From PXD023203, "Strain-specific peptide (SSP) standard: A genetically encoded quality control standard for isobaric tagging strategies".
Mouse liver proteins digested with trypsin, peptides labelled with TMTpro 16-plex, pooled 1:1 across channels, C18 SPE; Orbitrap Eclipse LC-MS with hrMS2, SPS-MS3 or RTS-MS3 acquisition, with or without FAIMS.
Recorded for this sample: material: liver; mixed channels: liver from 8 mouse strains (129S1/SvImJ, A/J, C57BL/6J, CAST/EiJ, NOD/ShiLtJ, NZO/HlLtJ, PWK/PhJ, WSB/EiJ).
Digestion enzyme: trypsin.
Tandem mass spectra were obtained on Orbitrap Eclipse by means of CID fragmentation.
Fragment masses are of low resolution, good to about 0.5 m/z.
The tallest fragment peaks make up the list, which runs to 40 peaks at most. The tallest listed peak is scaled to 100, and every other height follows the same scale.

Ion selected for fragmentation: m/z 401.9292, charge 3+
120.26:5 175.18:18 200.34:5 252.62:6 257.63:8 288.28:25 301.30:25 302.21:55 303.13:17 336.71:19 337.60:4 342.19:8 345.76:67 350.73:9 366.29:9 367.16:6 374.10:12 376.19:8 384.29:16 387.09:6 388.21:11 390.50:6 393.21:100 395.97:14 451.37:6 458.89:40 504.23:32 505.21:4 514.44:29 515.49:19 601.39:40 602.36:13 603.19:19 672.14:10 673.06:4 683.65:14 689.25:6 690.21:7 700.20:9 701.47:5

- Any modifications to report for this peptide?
  Reportable modification: yes; a TMTpro tag on the N-terminus.

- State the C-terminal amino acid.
  R = arginine.

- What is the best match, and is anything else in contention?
  (tmtpro)-AQVSLLIR
Confidence in the match: 99%

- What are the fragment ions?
  175.18,y1
257.63,y4^2
288.28,y2
301.30,y5^2
302.21,b3^2
336.71,b4-18^2
345.76,b4^2
350.73,y6^2
376.19,b1
384.29,y3-17
393.21,b5-18^2
395.97,precursor-18^3
458.89,b6^2
504.23,b2
505.21,b2+i
514.44,y4
601.39,y5
602.36,y5+i
603.19,b3
690.21,b4